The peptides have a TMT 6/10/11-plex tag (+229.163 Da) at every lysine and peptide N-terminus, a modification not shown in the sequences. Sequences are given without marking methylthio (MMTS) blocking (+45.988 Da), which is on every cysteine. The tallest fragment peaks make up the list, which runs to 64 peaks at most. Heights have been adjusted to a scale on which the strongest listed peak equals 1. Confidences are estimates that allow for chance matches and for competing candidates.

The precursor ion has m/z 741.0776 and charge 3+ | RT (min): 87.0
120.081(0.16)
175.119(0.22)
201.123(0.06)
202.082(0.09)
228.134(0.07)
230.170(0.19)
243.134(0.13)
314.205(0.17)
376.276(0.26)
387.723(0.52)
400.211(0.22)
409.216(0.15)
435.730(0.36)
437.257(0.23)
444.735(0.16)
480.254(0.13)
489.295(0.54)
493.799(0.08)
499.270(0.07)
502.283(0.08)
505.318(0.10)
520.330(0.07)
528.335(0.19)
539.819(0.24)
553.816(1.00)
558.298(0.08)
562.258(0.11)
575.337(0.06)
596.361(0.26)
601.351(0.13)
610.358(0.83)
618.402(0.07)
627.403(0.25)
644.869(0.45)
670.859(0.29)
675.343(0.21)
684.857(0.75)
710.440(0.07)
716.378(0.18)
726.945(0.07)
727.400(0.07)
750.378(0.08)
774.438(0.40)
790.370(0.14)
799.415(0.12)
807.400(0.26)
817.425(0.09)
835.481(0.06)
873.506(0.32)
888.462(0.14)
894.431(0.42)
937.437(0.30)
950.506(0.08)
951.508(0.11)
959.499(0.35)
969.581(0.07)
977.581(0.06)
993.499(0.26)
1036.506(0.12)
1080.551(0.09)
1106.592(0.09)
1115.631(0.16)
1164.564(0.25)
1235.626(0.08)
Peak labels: 175.119: y1 | 750.378: y6 | 807.400: y7 | 894.431: y8 | 993.499: y9 | 1106.592: y10 | 1235.626: y11 | 528.335: b3 | 627.403: b4 | 774.438: b5 | 873.506: b6 | 1115.631: b8 | 675.343: y5-H2O | 790.370: y7-NH3 | 710.440: b5-CH4SO | 202.082: internal-SGG | 120.081: imm(F) | 230.170: cleaved tag
Call: ANIVM(ox)VLEIVSGGELFER
Confidence in the match: high
Chemical formula: C96[13C]4H166N23[15N]O30S; Theoretical neutral mass: 2220.2027 Da; Matched intensity: 27%; Backbone bonds with an ion: 11 of 17; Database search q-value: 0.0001; Protein: Myosin light chain kinase, smooth muscle (Mylk, Q6PDN3); Organism: Mus musculus; Neutral mass: 2220.211 Da; Order not fixed by the main ion series: A1-I3, G13-E17
Likely also present: GTGGVDTAAVGAVFDISNADR, 3+, precursor 741.38. Ions: 502.283: b4 | 562.258: y5 | 601.351: b5 | 716.378: b6 | 817.425: b7 | 888.462: b8 | 937.437: y8 | 959.499: b9 | 1036.506: y9 | 1164.564: y11

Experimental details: The sample originates from Mus musculus. The study asks how the natural compound Corylin delays aging in mice, using proteome, phosphoproteome and lysine acetylome profiling of quadriceps, kidney and liver from male and female mice. Young, aged, and aged Corylin-treated mice are compared, with samples multiplexed by TMT 10-plex labeling alongside a pooled reference channel. These runs are the phosphoproteome part. Experimental condition: strain: C57BL/6J; material: quadriceps muscle; extract: TiO2 phosphopeptide enrichment (acetyl-lysine flow-through); sex: male; mixed groups: young, aged, aged + Corylin, pooled reference. Proteins were cut into peptides with trypsin. The instrument used was Orbitrap Fusion Lumos.